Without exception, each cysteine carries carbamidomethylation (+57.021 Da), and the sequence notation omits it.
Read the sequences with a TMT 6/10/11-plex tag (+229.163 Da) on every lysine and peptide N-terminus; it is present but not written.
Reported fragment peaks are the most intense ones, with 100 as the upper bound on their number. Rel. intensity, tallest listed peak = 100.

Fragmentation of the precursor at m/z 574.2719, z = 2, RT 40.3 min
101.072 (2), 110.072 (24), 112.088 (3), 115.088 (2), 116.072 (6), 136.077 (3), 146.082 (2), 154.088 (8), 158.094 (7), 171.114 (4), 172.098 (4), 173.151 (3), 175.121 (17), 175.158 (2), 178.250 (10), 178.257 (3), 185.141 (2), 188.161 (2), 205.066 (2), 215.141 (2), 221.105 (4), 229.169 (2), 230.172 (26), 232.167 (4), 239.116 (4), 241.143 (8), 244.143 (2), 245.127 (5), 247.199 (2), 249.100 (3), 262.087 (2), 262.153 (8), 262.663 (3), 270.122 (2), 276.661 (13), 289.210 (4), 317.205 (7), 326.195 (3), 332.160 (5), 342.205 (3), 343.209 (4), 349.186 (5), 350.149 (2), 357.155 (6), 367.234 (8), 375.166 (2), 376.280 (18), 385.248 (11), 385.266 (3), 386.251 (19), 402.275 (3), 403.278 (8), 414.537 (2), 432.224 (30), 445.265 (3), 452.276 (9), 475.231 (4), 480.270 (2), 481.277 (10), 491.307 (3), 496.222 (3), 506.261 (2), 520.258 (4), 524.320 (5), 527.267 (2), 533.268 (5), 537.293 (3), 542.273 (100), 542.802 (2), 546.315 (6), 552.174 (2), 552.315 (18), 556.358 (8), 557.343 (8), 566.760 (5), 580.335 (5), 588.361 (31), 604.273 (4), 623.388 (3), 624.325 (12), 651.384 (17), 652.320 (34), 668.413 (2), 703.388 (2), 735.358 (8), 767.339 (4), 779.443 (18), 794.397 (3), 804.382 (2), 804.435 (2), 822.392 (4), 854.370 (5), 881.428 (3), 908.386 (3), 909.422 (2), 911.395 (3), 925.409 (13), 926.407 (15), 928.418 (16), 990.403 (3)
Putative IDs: {"SYGDM[Oxidation]SSR": "99%"}
Modified residues: oxidation on M5
Calculated monoisotopic mass: 1146.5178 Da
Precursor mass error: +9.9 ppm
Share of listed intensity explained: 41%
Backbone bonds with an ion: 7 of 7
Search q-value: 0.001
Protein: Ferric uptake regulator, Fur family (Dhaf_4078, B8FT71)
Residues: 73-80
Organism: Desulfitobacterium hafniense
Observed mass: 1146.529 Da
Residues whose order the peaks leave open: none
Marked peaks: 175.121 y1+; 262.153 y2+; 349.186 y3+; 496.222 y4+; 317.205 b1+; 480.270 b2+; 537.293 b3+; 652.320 b4+; 158.094 y1-NH3+; 244.143 y2-H2O+; 245.127 y2-NH3+; 332.160 y3-NH3+; 432.224 y4-CH4SO+; 604.273 y6-CH4SO+; 767.339 y7-CH4SO+; 735.358 b5-CH4SO+; 822.392 b6-CH4SO+; 909.422 b7-CH4SO+; 289.210 a1+; 452.276 a2+; 624.325 a4+; 542.273 p-CH4SO++; 112.088 immonium R-NH3; 136.077 immonium Y; 230.172 tag ion

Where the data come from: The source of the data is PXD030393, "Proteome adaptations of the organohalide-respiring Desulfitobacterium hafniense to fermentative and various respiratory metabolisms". The sample analysed here came from Desulfitobacterium hafniense DCB-2. Recorded for this sample: strain: DCB-2; material: cells; extract: OFF-Gel peptide fraction; fraction: 07. Digestion protease: trypsin. Which instrument and fragmentation? Orbitrap Fusion Lumos and HCD.